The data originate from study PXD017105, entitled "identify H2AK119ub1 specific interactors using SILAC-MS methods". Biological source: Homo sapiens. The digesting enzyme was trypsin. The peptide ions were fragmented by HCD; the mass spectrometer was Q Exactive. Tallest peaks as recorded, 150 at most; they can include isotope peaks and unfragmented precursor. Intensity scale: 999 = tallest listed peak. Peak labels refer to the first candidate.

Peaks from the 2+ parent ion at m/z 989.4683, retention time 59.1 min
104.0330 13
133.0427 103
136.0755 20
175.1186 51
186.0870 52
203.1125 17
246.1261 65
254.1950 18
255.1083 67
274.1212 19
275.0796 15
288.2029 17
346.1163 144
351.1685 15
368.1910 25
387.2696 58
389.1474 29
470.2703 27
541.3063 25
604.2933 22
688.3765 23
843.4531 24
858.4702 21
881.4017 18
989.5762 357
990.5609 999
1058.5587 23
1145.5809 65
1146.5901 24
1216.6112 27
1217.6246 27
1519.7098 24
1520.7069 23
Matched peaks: 133.0427: Imm-C(cam) | 186.0870: b2+ | 246.1261: internal C[+57.0215]I-CO | 254.1950: y2+ | 274.1212: internal C[+57.0215]I | 275.0796: internal NC[+57.0215] | 346.1163: b3+ | 389.1474: internal C[+57.0215]ID | 470.2703: y4+ | 541.3063: y5+ | 688.3765: y6+ | 858.4702: y8+ | 1058.5587: y10+ | 1145.5809: y11+ | 1146.5901: y11+ 13C | 1216.6112: y12+ | 1217.6246: y12+ 13C | 1519.7098: y15+ | 1520.7069: y15+ 13C
Suggested sequence: ANC[+57.0215]IDSTASAEAVFASEVK[+8.0142] (secure, 99%)
Modified residues: carbamidomethylation on C3 and a heavy SILAC label on K19
Precursor error: -1.0 ppm
Matched intensity: 31%
Taxon: Homo sapiens
Observed mass: 1976.922 Da